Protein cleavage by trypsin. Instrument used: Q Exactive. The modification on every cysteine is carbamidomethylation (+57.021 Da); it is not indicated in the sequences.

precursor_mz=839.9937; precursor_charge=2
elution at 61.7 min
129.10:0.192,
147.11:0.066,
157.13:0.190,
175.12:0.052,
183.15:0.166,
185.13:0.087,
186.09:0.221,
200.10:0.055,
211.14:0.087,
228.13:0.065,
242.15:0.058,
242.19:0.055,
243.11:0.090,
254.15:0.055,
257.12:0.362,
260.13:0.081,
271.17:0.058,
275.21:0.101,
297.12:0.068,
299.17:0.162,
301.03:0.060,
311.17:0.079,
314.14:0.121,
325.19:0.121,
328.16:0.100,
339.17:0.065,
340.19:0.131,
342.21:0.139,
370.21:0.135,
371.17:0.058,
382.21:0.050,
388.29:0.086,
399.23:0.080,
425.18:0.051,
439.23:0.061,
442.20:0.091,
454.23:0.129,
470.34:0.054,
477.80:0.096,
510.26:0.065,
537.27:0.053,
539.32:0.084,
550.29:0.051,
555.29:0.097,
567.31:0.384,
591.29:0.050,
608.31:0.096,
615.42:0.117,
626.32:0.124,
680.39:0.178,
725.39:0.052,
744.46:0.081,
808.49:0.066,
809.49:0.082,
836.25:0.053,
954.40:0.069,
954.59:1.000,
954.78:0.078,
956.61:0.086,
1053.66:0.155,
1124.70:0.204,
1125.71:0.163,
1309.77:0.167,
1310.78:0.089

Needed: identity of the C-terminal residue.
Lysine (K).

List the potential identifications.
1. ALGGAGQAVPIENLLKK, probability 99%

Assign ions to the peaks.
  954.59 y8
  567.31 int. PIENL
  257.12 int. AGQ
  186.09 int. GQ
  1124.70 y10
  129.10 y1-H2O
  157.13 a2
  680.39 int. PIENLL
  1309.77 y12
  183.15 int. PI-CO
  299.17 b4
  1053.66 y9
  342.21 a5
  370.21 b5
  340.19 int. PIE
  626.32 b8
  314.14 int. GAGQ
  615.42 y5
  275.21 y2
  328.16 int. AGQA
  555.29 b7
  477.80 y8++
  608.31 b8-H2O
  243.11 int. GGAG
  211.14 int. PI
  185.13 b2
  388.29 y3
  744.46 y6
  147.11 y1
  228.13 int. NL
  242.15 b3
  271.17 a4
  242.19 int. LK
  200.10 int. QA
  537.27 b7-H2O
  725.39 b9